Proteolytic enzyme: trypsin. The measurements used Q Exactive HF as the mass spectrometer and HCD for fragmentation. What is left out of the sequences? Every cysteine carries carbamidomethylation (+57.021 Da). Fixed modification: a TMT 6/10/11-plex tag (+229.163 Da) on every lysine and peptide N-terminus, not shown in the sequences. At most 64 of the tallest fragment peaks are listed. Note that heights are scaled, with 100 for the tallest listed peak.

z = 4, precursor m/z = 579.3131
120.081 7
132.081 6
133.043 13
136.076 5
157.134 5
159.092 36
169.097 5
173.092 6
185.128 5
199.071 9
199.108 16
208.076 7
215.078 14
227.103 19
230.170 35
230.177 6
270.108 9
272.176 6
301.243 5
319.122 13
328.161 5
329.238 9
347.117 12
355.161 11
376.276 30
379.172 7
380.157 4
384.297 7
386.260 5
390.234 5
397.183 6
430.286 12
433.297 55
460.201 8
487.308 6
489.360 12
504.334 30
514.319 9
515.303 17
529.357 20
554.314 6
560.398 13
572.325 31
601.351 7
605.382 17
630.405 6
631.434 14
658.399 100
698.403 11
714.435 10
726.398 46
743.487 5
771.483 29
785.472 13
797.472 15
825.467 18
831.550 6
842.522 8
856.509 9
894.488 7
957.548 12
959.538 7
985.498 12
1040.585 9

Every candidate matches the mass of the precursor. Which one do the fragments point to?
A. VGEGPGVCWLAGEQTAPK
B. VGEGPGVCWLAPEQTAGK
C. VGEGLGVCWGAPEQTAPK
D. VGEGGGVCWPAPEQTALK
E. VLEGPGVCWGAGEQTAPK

VGEGPGVCWLAPEQTAGK (B).

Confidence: very high, 99%
Explained peaks:
- 133.043: imm(C(cam))
- 159.092: imm(W)
- 230.170: cleaved tag
- 301.243: a1
- 329.238: b1
- 355.161: PEQ internal
- 376.276: y1
- 386.260: b2
- 433.297: y2
- 460.201: CWL internal
- 487.308: a3
- 504.334: y3
- 515.303: b3
- 554.314: b4-H2O
- 572.325: b4
- 605.382: y4
- 698.403: a6
- 726.398: b6
- 797.472: a7
- 825.467: b7
- 959.538: y7
- 985.498: b8